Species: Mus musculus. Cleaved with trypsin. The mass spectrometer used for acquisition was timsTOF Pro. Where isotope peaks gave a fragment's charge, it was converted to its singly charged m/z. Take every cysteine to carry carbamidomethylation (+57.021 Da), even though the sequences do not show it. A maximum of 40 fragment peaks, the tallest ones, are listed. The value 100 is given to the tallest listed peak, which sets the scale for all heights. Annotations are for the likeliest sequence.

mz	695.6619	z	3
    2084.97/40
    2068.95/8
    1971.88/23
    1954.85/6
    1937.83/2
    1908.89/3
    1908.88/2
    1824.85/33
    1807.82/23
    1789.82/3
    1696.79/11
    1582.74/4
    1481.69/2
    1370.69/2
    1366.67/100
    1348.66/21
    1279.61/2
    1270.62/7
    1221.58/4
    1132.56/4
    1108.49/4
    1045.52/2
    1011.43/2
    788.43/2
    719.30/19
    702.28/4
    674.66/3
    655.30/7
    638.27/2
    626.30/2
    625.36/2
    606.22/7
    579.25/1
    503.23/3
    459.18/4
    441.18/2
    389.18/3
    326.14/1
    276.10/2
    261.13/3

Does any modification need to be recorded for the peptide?
Yes - oxidation on M2.

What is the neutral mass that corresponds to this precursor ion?
From (m/z − 1.00728) × 3 we get 2083.964 Da.

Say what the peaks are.
625.36 [y5], 788.43 [y6 +Y], 1045.52 [y8 +QE], 1132.56 [y9 +S], 1366.67 [y11 +PH], 1481.69 [y12 +D], 1582.74 [y13 +T], 1696.79 [y14 +N], 1824.85 [y15 +Q], 1971.88 [y16 +M[Oxidation]], 261.13 [b2 +IM[Oxidation]], 389.18 [b3 +Q], 503.23 [b4 +N], 719.30 [b6 +TD], 626.30 [y10-H2O++], 1348.66 [y11-H2O], 1807.82 [y15-NH3], 1954.85 [y16-NH3], 655.30 [b6-CH4SO], 702.28 [b6-NH3], 2084.97 [prec], 276.10 [int. M[Oxidation]Q], 459.18 [int. QNTD], 579.25 [int. PHSQE]

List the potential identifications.
IM[Oxidation]QNTDPHSQEYVEHLK
Probability: 99%

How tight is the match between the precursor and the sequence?
The calculated value is m/z 695.6617, and the resulting error is +0.3 ppm.

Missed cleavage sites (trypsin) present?
Zero.

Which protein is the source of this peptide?
Eukaryotic translation initiation factor 3 subunit C (Eif3c, Q8R1B4), residues 456 to 472.

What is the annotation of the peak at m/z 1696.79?
Peak m/z 1696.79 -> y14: the last 14 residues (NTDPHSQEYVEHLK), charge 1+.